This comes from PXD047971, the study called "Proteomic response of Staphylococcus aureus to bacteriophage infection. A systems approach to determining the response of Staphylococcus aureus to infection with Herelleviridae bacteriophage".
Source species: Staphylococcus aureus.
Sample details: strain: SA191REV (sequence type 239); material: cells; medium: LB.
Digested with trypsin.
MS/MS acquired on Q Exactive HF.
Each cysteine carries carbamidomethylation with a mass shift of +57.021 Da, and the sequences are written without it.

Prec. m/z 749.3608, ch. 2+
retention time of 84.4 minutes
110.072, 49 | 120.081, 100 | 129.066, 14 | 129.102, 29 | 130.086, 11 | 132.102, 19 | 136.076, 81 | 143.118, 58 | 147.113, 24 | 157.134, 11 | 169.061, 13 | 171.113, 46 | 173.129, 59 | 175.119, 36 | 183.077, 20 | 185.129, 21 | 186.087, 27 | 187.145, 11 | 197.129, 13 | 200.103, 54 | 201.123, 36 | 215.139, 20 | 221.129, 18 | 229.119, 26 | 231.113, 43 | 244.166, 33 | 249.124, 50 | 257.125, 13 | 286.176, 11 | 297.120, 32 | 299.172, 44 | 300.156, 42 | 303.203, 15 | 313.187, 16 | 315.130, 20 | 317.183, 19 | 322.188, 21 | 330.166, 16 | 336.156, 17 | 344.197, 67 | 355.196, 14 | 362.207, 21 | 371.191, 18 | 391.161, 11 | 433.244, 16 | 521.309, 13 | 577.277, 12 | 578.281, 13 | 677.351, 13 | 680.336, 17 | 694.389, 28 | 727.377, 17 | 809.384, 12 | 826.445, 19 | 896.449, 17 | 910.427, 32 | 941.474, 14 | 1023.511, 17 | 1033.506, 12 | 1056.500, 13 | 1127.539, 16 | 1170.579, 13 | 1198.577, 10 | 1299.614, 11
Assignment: AVEAADDVYLEFR
Reliability: 0.90
Mods: none; Theoretical neutral mass: 1496.7147 Da; Precursor error: -5.1 ppm; Share of listed intensity explained: 30%; Backbone bonds with an ion: 9 of 12; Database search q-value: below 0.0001; Organism: Staphylococcus aureus; Measured neutral mass: 1496.707 Da; Residues the ladder does not order: A1-V2, Y9-E11
Identified fragments:
110.072, 49 n/a | 120.081, 100 Imm-F | 129.066, 14 n/a | 129.102, 29 n/a | 130.086, 11 n/a | 132.102, 19 n/a | 136.076, 81 Imm-Y | 143.118, 58 a(2) | 147.113, 24 n/a | 157.134, 11 n/a | 169.061, 13 n/a | 171.113, 46 b(2) | 173.129, 59 n/a | 175.119, 36 y(1) | 183.077, 20 n/a | 185.129, 21 n/a | 186.087, 27 n/a | 187.145, 11 n/a | 197.129, 13 n/a | 200.103, 54 n/a | 201.123, 36 n/a | 215.139, 20 n/a | 221.129, 18 n/a | 229.119, 26 n/a | 231.113, 43 n/a | 244.166, 33 n/a | 249.124, 50 n/a | 257.125, 13 n/a | 286.176, 11 n/a | 297.120, 32 n/a | 299.172, 44 n/a | 300.156, 42 b(3) | 303.203, 15 n/a | 313.187, 16 n/a | 315.130, 20 n/a | 317.183, 19 n/a | 322.188, 21 y(2) | 330.166, 16 n/a | 336.156, 17 n/a | 344.197, 67 n/a | 355.196, 14 n/a | 362.207, 21 n/a | 371.191, 18 b(4) | 391.161, 11 n/a | 433.244, 16 n/a | 521.309, 13 n/a | 577.277, 12 n/a | 578.281, 13 n/a | 677.351, 13 n/a | 680.336, 17 n/a | 694.389, 28 n/a | 727.377, 17 y(5) | 809.384, 12 n/a | 826.445, 19 y(6) | 896.449, 17 n/a | 910.427, 32 n/a | 941.474, 14 y(7) | 1023.511, 17 n/a | 1033.506, 12 n/a | 1056.500, 13 y(8) | 1127.539, 16 y(9) | 1170.579, 13 n/a | 1198.577, 10 y(10) | 1299.614, 11 n/a